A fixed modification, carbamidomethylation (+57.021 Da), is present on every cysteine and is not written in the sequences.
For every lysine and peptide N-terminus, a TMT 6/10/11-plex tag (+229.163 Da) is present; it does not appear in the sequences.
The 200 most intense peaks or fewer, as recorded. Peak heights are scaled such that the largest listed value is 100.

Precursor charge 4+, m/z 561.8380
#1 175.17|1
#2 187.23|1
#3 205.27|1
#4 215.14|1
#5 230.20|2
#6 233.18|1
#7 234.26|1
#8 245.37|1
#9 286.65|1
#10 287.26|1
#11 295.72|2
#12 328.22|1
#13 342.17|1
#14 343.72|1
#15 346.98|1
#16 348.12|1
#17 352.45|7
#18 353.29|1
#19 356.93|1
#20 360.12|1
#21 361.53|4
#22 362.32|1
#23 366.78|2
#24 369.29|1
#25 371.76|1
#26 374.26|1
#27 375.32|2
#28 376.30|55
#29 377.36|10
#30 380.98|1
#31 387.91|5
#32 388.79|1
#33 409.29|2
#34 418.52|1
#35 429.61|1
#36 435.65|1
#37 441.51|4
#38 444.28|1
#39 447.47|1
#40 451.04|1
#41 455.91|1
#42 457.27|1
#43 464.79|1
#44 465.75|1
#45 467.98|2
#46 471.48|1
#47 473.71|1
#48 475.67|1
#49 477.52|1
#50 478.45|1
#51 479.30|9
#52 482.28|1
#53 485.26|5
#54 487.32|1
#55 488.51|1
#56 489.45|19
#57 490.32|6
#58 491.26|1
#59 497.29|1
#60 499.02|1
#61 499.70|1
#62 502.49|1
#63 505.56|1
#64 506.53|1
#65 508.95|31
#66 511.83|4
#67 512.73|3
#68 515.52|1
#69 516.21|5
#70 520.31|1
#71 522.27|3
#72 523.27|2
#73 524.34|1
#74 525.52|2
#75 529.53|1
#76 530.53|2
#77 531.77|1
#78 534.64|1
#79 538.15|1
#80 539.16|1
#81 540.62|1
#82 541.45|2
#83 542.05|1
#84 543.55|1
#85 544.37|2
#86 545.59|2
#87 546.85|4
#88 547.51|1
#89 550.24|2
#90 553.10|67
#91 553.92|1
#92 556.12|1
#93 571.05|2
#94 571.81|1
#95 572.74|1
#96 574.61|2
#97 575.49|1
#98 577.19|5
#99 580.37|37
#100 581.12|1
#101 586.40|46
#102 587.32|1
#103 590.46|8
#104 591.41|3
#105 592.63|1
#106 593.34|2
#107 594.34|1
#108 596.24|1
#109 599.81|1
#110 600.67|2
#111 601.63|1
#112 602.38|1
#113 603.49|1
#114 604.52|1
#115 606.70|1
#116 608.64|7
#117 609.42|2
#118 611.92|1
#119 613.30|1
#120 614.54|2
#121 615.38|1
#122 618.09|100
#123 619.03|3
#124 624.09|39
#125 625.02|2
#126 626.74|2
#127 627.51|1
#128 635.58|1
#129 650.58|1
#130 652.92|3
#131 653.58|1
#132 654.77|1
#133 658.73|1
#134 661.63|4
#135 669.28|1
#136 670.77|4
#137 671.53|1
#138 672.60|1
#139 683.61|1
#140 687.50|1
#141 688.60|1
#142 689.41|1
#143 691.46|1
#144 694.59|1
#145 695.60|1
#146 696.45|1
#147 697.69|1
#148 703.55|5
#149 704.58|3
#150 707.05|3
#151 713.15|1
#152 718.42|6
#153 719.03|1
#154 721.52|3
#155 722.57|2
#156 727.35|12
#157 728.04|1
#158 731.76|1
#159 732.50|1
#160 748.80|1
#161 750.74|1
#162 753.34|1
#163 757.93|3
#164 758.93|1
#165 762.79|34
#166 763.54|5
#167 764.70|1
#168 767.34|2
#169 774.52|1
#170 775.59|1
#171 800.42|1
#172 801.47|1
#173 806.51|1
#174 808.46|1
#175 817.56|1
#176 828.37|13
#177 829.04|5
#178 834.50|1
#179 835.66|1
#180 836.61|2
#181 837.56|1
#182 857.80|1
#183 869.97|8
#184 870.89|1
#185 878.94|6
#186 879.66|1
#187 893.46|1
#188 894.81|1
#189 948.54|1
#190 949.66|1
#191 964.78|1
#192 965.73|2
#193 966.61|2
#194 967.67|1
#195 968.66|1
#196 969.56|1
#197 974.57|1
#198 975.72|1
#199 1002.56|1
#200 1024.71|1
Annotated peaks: 376.30 (y1); 489.45 (y2); 590.46 (y3); 721.52 (y4); 762.79 (b12++); 508.95 (b12+++); 828.37 (b13++); 586.40 (b14+++); 624.09 (b15+++); 703.55 (y4-H2O); 727.35 (b11++ or y11++); 869.97 (b14-NH3++ or b14-H2O++); 377.36 (y1 iso1); 490.32 (y2 iso1); 591.41 (y3 iso1)
Candidate sequences:
* LLHTPHNPISLAMTLK | very strong, 99%
Monoisotopic mass: 2243.3230 Da; Explained intensity: 39%; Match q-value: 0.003; Organism: Homo sapiens

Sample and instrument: The sample derives from Homo sapiens. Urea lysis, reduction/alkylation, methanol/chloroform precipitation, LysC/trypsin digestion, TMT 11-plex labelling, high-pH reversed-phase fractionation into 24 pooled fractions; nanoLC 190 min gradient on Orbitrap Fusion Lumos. Experimental condition: run type: fraction series; strain: Jurkat; material: cells; health: T-cell acute lymphoblastic leukemia cell line; time: 4 hours; tmt channels: vehicle (DMSO) x3, ALV1 1 µM, ALV2 1 µM; fraction: 18. The sample was digested using trypsin. Spectra were recorded on Orbitrap Fusion Lumos using CID fragmentation. Low-resolution MS/MS; allow 0.5 m/z on fragment masses.